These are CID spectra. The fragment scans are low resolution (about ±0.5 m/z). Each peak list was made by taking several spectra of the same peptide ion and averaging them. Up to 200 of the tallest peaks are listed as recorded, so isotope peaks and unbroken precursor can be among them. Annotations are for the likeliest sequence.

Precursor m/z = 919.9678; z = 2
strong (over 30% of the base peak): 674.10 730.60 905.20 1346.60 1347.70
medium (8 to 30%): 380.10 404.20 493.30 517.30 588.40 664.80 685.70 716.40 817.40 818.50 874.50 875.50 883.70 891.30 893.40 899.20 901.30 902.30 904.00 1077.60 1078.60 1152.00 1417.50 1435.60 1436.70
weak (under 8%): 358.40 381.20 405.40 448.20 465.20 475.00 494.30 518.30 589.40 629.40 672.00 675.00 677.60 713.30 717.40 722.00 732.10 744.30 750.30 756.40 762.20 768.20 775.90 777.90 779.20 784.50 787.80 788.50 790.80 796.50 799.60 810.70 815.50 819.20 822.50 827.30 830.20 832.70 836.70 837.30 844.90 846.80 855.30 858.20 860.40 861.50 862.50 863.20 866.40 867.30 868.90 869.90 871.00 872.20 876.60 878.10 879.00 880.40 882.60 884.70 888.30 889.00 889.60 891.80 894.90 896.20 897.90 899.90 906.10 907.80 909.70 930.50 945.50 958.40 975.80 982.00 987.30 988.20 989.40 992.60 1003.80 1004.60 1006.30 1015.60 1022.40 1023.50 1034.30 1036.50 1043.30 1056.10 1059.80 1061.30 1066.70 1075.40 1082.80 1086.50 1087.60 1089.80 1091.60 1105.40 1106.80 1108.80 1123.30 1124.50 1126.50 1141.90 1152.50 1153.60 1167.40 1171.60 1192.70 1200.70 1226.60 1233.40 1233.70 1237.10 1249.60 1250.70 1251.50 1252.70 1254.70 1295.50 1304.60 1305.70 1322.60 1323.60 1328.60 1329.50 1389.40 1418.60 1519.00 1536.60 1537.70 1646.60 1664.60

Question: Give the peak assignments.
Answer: 404.20 (y3 +TQR), 517.30 (y4 +L), 588.40 (y5 +A), 716.40 (y6 +Q), 817.40 (y7 +T), 930.50 (y8 +L), 1077.60 (y9 +F), 1192.70 (y10 +D), 1249.60 (y11 +G), 1346.60 (y12 +P), 674.10 (y12 2+), 730.60 (y13 2+ +L), 380.10 (b3 +TYD), 493.30 (b4 +L), 1022.40 (b9), 1251.50 (b11 +TQ), 1322.60 (b12 +A), 1435.60 (b13 +L), 664.80 (y12-H2O 2+), 744.30 (b7-H2O), 891.30 (b8-H2O), 1304.60 (b12-H2O), 465.20 (a4), 381.20 (b3 isotope), 405.40 (y3 isotope), 494.30 (b4 isotope), 518.30 (y4 isotope), 589.40 (y5 isotope), 717.40 (y6 isotope), 818.50 (y7 isotope), 1023.50 (b9 isotope), 1078.60 (y9 isotope), 1250.70 (y11 isotope), 1305.70 (b12-H2O isotope), 1323.60 (b12 isotope), 1347.70 (y12 isotope), 1436.70 (b13 isotope)

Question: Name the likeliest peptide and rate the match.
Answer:
- TYDLPGDFLTQALTQR | 99%

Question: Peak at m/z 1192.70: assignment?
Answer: What appears at m/z 1192.70 is y10, namely the last 10 residues (DFLTQALTQR), charge 1+.

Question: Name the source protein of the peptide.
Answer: E3 UFM1-protein ligase 1 (Ufl1, B2GV24), residues 145 to 160.

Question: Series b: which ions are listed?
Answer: b3, b4, b9, b11, b12 and b13.